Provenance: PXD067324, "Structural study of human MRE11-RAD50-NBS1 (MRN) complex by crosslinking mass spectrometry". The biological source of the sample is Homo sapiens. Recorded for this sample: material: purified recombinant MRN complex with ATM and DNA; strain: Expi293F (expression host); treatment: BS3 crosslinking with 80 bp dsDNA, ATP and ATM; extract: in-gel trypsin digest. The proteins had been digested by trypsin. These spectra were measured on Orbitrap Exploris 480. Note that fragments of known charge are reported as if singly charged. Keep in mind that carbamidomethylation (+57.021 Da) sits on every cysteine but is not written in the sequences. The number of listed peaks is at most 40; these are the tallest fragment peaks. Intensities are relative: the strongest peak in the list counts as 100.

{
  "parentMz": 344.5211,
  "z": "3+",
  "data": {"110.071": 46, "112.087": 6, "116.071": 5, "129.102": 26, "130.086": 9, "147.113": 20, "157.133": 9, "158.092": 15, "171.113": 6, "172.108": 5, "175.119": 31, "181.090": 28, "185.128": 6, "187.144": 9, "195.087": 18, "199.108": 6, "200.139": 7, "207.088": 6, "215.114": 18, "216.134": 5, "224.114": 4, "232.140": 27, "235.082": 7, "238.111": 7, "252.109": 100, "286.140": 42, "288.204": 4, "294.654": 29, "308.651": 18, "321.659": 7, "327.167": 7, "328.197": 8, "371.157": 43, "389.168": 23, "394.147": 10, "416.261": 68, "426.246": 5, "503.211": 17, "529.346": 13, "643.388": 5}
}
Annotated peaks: y1 +R = 175.119 | y4 +AAV = 416.261 | y5 +L = 529.346 | b4 = 503.211 | y1-NH3 = 158.092 | y3-NH3 = 328.197 | imm. R-NH3 = 112.087
Putative IDs: {"YVQ(-nh3)ELAAVR": 0.25, "LEMELAAVR": 0.10, "something unlisted": 0.65}